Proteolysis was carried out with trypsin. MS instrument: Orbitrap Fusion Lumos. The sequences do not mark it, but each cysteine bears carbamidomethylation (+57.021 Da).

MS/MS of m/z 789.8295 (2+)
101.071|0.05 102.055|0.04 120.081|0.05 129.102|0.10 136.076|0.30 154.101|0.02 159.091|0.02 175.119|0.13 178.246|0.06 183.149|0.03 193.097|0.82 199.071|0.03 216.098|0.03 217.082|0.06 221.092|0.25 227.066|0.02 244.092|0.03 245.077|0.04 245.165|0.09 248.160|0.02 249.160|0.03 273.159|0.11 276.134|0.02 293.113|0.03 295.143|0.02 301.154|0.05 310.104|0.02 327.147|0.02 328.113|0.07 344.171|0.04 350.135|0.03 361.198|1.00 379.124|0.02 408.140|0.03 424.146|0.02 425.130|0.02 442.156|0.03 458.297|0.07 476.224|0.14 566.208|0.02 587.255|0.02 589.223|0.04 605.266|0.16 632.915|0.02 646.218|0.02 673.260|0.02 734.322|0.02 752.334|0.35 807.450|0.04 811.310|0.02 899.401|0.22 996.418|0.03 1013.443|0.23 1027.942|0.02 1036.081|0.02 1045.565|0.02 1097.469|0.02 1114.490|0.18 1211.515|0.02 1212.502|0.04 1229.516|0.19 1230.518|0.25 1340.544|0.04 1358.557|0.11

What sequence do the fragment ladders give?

Since the precursor at m/z 789.8295 has charge 2+, its neutral mass is 1577.644 Da.

y ions in order from the C-terminus, measured from water plus a proton (19.018):
y1 175.119: +156.101 = R
y2 361.198: +186.079 = W
y3 476.224: +115.026 = D
y4 605.266: +129.042 = E
y5 752.334: +147.068 = F
y6 899.401: +147.067 = F
y7 1013.443: +114.042 = N
y8 1114.490: +101.047 = T
y9 1229.516: +115.026 = D
y10 1358.557: +129.041 = possibly E
Final y -> MH+: 220.09 = possibly G + Y (order not shown)

The b ladder begins at 1.007 (a proton) and is read from the N-terminus:
b2 221.092: +220.085 = possibly G + Y (order not shown)
b3 350.135: +129.043 = possibly E
b5 566.208: +216.073 = possibly D + T, or E + S (order not shown)

Putting the steps together: (220.085 Da)(129.043 Da)DTNFFEDWR. This is not a full sequence.

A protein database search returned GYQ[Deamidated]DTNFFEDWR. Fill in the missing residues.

220.085: GY, 220.085 by calculation
129.043: Q[Deamidated], 129.043 by calculation
The whole peptide comes to 1577.642 Da, against 1577.644 measured.

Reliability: firm, 99%
Identified fragments: 361.198 -> y2, 193.097 -> a2, 752.334 -> y5, 136.076 -> imm. Y, 1230.518 -> y9 isotope, 221.092 -> b2, 1013.443 -> y7, 899.401 -> y6, 1229.516 -> y9, 1114.490 -> y8, 605.266 -> y4, 476.224 -> y3, 175.119 -> y1, 1358.557 -> y10, 217.082 -> DT internal, 120.081 -> imm. F, 245.077 -> Q[Deamidated]D internal, 1340.544 -> y10-H2O, 1212.502 -> y9-NH3, 102.055 -> imm. E, 344.171 -> y2-NH3, 293.113 -> YQ[Deamidated] internal, 350.135 -> b3, 408.140 -> YQ[Deamidated]D internal, 199.071 -> DT-H2O internal, 216.098 -> TN internal, 996.418 -> y7-NH3, 1211.515 -> y9-H2O, 295.143 -> FF internal, 734.322 -> y5-H2O, 1097.469 -> y8-NH3, 587.255 -> y4-H2O, 159.091 -> imm. W, 566.208 -> b5